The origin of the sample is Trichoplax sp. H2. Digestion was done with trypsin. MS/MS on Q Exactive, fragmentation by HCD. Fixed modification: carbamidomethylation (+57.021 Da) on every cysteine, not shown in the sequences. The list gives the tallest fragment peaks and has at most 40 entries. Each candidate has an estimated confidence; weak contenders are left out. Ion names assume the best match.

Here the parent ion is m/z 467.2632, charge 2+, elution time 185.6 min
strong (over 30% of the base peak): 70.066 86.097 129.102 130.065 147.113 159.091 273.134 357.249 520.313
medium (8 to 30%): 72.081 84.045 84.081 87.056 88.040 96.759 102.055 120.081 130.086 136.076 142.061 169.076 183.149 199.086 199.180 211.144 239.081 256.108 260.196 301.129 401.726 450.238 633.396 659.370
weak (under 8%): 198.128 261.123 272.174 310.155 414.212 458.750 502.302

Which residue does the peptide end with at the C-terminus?
K = lysine.

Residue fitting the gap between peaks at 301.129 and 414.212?
The spacing of 113.083 matches leucine or isoleucine (L/I), whose residue mass is 113.084.

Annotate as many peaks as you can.
147.11: y1
260.20: y2
357.25: y3
520.31: y4
633.40: y5
301.13: b2
414.21: b3
129.10: y1-H2O
130.09: y1-NH3
502.30: y4-H2O
401.73: y6-NH3²⁺
87.06: a1
273.13: a2
458.75: p-NH3²⁺
183.15: PL-CO internal
211.14: PL internal
261.12: YP internal
70.07: imm. P
84.08: imm. K-NH3
86.10: imm. L/I
136.08: imm. Y
159.09: imm. W

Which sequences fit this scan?
NWIYPLK - 0.99

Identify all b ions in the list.
b2 and b3.

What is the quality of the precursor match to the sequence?
A theoretical m/z of 467.2633 puts the error at -0.2 ppm.